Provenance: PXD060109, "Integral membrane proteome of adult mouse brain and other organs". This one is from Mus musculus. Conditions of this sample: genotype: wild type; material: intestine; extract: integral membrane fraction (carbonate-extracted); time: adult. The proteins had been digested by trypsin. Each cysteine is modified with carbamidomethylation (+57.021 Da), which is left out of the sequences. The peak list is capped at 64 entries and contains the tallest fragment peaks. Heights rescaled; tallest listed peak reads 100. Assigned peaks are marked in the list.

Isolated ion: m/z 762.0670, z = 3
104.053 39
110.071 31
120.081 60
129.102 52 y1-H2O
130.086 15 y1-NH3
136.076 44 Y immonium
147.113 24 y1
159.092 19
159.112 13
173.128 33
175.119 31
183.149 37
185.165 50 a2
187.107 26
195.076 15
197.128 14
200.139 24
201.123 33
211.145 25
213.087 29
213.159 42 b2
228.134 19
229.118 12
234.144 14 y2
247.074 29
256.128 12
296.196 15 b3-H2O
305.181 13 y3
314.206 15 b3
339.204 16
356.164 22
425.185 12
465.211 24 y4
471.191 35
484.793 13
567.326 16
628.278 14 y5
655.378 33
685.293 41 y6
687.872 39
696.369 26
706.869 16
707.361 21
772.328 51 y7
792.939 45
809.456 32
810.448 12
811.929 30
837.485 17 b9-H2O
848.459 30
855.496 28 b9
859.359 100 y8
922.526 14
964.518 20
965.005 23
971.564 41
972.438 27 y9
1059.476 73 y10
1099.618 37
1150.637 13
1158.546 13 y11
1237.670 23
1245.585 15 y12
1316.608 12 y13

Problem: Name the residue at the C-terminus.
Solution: K = lysine.

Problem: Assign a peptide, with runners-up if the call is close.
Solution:
* IVTVNSIAGIASVSLSSGYCASK 0.99

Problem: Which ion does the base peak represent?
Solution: m/z 859.359 is due to y8, that is, the last 8 residues (SSGYCASK), charge 1+.

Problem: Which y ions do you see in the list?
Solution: y1, y2, y3, y4, y5, y6, y7, y8, y9, y10, y11, y12 and y13.

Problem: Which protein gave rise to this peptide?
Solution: Dehydrogenase/reductase SDR family member 7 (Dhrs7, Q9CXR1), residues 185 to 207.

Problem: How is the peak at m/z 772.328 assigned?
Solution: The signal at m/z 772.328 is annotated y7: the last 7 residues (SGYCASK), charge 1+.